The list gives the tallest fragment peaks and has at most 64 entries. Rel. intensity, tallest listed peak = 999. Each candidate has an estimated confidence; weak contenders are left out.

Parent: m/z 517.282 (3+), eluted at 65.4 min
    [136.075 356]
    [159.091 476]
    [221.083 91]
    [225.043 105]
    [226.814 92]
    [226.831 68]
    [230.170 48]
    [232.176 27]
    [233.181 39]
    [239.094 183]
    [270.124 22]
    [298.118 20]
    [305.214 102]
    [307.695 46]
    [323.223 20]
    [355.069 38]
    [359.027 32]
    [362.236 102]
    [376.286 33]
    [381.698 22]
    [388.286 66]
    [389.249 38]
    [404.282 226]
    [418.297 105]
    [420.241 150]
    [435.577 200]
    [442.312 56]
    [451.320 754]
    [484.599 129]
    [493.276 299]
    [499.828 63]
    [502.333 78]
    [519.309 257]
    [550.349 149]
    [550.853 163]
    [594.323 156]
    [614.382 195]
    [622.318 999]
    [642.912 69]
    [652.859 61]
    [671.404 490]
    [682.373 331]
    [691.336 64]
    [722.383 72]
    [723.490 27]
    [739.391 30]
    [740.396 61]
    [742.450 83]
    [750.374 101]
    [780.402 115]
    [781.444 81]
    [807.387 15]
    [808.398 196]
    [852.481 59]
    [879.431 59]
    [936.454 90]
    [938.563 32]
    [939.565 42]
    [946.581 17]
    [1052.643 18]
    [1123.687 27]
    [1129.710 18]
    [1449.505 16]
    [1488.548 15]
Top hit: [TMTpro]-GMEWAGYK[TMTpro]
Confidence: 99%
PTMs: a TMTpro tag on the N-terminus and a TMTpro tag on K8; Chemical formula: C59[13C]14H110N12[15N]4O18S; Monoisotopic mass: 1548.8256 Da; Share of listed intensity explained: 54%; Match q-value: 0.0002; From protein: TIGR03545 family protein (Bd2946, Q6MJ40); Protein positions: 48-55; Observed mass: 1548.824 Da; Order not shown by the fragments: none
Peak labels: 622.32 b3 | 451.32 y1 | 671.40 y3 | 159.09 W immonium | 136.08 Y immonium | 493.28 b2 | 808.40 b4 | 614.38 y2 | 594.32 a3 | 780.40 a4 | 305.21 whole tag | 362.24 b1 | 936.45 b6 | 879.43 b5 | 307.70 y2++

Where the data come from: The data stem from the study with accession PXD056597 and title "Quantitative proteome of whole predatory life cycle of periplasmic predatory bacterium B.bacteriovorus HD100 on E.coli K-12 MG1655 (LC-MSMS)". Species of origin: Bdellovibrio bacteriovorus HD100. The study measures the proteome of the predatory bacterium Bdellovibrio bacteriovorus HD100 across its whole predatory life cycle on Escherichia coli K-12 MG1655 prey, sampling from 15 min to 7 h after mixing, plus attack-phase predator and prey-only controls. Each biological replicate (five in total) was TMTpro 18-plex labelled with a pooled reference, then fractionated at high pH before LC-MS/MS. The proteins underwent trypsin digestion. The measurements were made on Orbitrap Fusion Lumos.